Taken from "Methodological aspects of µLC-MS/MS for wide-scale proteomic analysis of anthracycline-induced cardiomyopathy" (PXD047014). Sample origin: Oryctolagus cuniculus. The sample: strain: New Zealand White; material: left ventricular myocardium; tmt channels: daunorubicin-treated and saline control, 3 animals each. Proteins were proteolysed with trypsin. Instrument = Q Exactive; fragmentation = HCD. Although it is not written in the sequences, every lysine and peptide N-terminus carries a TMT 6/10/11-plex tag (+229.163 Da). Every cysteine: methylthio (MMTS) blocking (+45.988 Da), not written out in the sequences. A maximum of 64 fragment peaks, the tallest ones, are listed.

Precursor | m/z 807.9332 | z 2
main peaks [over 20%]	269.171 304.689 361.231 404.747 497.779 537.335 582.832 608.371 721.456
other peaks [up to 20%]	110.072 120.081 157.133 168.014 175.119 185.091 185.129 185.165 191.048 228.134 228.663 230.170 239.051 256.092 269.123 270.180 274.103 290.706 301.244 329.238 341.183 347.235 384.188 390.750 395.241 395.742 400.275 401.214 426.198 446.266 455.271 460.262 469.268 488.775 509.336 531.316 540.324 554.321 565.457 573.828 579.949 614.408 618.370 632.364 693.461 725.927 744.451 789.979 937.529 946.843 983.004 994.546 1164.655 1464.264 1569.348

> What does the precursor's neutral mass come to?
Result 1613.852 Da; calc: (m/z − 1.00728) × 2.

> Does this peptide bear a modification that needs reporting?
No, none.

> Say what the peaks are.
168.014: y1, 239.051: y2, 329.238: b1, 400.275: b2, 537.335: b3, 608.371: b4, 721.456: b5, 937.529: b7, 469.268: b7++, 994.546: b8, 497.779: b8++, 554.321: b9++, 1164.655: b10, 582.832: b10++, 632.364: b11++, 460.262: b7-H2O++, 488.775: b8-H2O++, 573.828: b10-H2O++, 301.244: a1, 509.336: a3, 693.461: a5, 157.133: int. AL-CO, 185.129: int. AL, 228.134: int. GLG, 256.092: int. SEG-H2O, 270.180: int. LGV, 274.103: int. SEG, 110.072: imm(H), 230.170: intact tag

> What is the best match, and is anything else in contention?
VAHALSEGLGVIAC
Probability correct: 99%

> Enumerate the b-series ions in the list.
b1, b2, b3, b4, b5, b7, b8, b9, b10 and b11.

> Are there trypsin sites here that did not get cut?
None were missed.

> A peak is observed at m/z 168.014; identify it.
m/z: 168.014 | Ion: y1 | Description: the last residue (C), charge 1+

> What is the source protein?
Triosephosphate isomerase (TPI1, P00939), residues 114 to 127.